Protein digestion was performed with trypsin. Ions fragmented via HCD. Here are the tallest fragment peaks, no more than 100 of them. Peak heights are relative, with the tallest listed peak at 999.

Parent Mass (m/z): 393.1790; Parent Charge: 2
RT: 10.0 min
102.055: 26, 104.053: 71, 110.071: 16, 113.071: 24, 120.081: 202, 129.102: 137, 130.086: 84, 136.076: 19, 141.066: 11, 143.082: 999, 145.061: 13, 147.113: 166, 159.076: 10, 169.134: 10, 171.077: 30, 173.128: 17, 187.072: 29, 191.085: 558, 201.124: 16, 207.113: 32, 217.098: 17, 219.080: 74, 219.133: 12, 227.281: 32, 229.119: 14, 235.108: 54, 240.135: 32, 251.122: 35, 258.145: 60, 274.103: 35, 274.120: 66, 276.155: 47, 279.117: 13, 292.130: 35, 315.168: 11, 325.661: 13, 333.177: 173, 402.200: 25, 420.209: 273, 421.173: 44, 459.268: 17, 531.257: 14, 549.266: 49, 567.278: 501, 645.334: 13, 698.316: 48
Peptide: SMFSGEK
Chance of being right: 0.99
Not ruled out: nothing close
PTMs: none; Molecular formula: C33H52N8O12S; Explained intensity: 69%; Observed mass: 784.343 Da; Order not fixed by the main ion series: none
Identified fragments:
ion	m/z
immonium E	102.055
immonium M	104.053
immonium F	120.081
y1-H2O+	129.102
y1-NH3+	130.086
internal SG	145.061
y1+	147.113
internal GE-CO	159.076
internal GE	187.072
a2+	191.085
internal FS-CO	207.113
internal FS-H2O	217.098
b2+	219.080
internal FS	235.108
internal MF-CO	251.122
y2-H2O+	258.145
internal SGE	274.103
internal FSG-H2O	274.120
y2+	276.155
internal MF	279.117
internal FSG	292.130
y3-H2O+	315.168
y3+	333.177
y4-H2O+	402.200
y4+	420.209
internal FSGE	421.173
y5-H2O+	549.266
y5+	567.278
y6+	698.316